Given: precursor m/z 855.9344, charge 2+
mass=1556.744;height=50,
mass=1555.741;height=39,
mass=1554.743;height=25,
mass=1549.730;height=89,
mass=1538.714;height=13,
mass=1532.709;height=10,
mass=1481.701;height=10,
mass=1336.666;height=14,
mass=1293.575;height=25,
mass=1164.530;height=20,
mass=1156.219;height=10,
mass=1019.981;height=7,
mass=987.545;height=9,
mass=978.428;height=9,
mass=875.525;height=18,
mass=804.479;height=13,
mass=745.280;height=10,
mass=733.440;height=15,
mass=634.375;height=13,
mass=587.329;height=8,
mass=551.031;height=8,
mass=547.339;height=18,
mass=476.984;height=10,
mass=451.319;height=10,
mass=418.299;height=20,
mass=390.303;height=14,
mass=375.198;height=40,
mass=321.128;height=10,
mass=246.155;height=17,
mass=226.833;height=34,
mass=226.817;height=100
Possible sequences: {"(+304.21)-LESVAAMSQDEAR": "firm, 99%"}
Mods: a TMTpro tag on the N-terminus
Elemental formula: C64[13C]7H120N18[15N]2O26S
Theoretical neutral mass: 1709.8579 Da
Error: -2.1 ppm
Share of listed intensity explained: 34%
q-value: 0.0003
Stretches of unproven order: M7-D10, A12-R13
Fragment annotation: 246.16 -> y2; 375.20 -> y3; 978.43 -> y9; 1164.53 -> y11; 1293.58 -> y12; 418.30 -> b1; 547.34 -> b2; 634.38 -> b3; 733.44 -> b4; 804.48 -> b5; 875.53 -> b6; 1336.67 -> b10; 390.30 -> a1

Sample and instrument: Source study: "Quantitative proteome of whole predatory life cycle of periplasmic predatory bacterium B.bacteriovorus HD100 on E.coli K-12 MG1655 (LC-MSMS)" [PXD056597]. The sample was sourced from Bdellovibrio bacteriovorus HD100. Sample conditions: strain: HD100 and K-12 MG1655; material: cell pellet; genotype: wild type; medium: Ca/HEPES buffer. The peptides result from digestion with trypsin. Data acquired on Orbitrap Fusion Lumos.